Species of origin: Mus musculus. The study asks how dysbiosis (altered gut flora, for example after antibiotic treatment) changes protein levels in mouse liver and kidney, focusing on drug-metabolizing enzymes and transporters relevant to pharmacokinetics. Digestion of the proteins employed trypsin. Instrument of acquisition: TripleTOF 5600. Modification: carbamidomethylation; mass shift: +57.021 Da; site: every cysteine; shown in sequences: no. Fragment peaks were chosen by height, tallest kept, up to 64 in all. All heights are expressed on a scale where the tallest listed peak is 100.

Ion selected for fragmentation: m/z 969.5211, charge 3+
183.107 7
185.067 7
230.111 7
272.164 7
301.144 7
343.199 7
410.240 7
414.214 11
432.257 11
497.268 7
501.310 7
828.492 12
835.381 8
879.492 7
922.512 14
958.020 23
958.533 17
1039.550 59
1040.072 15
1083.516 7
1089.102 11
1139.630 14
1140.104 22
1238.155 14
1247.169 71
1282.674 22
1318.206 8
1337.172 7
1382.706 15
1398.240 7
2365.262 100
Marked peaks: 432.257 (y4), 828.492 (y8), 922.512 (y18²⁺), 958.020 (y19²⁺ +A), 1039.550 (y20²⁺ +Y), 1089.102 (y21²⁺ +V), 1139.630 (y22²⁺ +T), 2365.262 (y23 +S), 1247.169 (y24²⁺ +Q), 1282.674 (y25²⁺ +A), 1318.206 (y26²⁺ +A), 272.164 (b3 +LSA), 343.199 (b4 +A), 1238.155 (b25²⁺)
Call: LSAAAQSTVYAFSARPLTGGEPVSLGSLR
Confidence: strong
Share of listed intensity explained: 69%
Bonds covered: 11 of 28
Protein's organism: Mus musculus
Residues whose order the peaks leave open: L1-A3, F12-E21, P22-L25, G26-R29